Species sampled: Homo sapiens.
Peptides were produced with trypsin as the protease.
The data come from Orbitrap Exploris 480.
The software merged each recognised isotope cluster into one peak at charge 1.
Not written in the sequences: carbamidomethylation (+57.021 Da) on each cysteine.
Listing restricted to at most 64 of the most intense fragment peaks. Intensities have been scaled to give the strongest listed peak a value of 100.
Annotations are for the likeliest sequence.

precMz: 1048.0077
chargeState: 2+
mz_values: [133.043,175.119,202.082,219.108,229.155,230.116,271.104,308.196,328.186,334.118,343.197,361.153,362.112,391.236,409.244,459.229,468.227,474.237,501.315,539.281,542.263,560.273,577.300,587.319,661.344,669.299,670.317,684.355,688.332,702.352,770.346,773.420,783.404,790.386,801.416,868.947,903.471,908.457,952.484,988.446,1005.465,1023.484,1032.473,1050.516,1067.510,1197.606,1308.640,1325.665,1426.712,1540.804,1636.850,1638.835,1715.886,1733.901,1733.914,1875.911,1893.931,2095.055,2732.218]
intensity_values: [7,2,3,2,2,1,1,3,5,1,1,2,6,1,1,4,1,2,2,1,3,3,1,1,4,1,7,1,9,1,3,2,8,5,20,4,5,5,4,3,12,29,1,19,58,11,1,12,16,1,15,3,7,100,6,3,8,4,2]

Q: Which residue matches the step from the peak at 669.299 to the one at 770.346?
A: The gap comes to 101.047. The residue that fits is threonine (T), residue mass 101.048.

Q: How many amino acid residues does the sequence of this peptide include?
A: Its length is 18 residues.

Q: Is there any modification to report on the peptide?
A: No modification to report.

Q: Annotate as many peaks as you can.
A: y(1) = 175.119 | y(5) = 501.315 | y(6) = 661.344 | y(7) = 790.386 | y(8) = 903.471 | y(10) = 1197.606 | y(11) = 1325.665 | y(12) = 1426.712 | y(14) = 1636.850 | y(15) = 1733.901 | y(16) = 1893.931 | b(2) = 202.082 | b(3) = 362.112 | b(6) = 669.299 | b(7) = 770.346 | y(11)-NH3 = 1308.640 | y(15)-H2O = 1715.886 | y(16)-H2O = 1875.911 | a(3) = 334.118 | int PPL = 308.196 | int LTQ = 343.197 | int PPLT = 409.244 | int CPPL = 468.227 | int PLTQF = 587.319 | imm(C(cam)) = 133.043

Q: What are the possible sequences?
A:
- SNCPPLTQFFLECGGLVR, 99%

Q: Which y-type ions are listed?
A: y1, y5, y6, y7, y8, y10, y11, y12, y14, y15 and y16.